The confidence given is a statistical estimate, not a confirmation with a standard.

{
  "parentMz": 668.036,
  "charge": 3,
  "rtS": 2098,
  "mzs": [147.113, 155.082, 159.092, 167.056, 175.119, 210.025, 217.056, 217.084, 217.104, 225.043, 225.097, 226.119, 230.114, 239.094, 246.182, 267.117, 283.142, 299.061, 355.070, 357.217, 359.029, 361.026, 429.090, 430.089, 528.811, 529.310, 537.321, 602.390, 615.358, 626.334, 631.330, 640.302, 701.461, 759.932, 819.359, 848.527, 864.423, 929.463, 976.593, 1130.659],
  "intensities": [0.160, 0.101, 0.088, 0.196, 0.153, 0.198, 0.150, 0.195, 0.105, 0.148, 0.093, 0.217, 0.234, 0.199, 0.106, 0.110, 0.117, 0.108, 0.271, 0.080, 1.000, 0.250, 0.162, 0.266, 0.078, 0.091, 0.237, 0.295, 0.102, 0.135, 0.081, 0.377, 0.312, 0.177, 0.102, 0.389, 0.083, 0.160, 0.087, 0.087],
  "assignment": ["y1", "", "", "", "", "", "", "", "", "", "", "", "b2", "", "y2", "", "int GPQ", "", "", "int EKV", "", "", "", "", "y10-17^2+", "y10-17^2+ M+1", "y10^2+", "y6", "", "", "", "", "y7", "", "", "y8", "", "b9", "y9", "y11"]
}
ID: TQEKVNATGPQFVSGVIVK
Probability: 99%
Other candidates: none
Modified residues: none
Theoretical neutral mass: 2001.0895 Da
Bond coverage: 9 of 18
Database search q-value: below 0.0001
Protein match: La-related protein 7 (LARP7, Q4G0J3)
Location: 440-458
Organism: Homo sapiens
Observed mass: 2001.086 Da
Residues the ladder does not order: T1-Q2, E3-T8, S14-I17

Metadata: The sample derives from Homo sapiens. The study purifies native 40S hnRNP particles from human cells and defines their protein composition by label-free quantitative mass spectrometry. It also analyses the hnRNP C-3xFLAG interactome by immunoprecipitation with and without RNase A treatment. The digest was prepared with trypsin.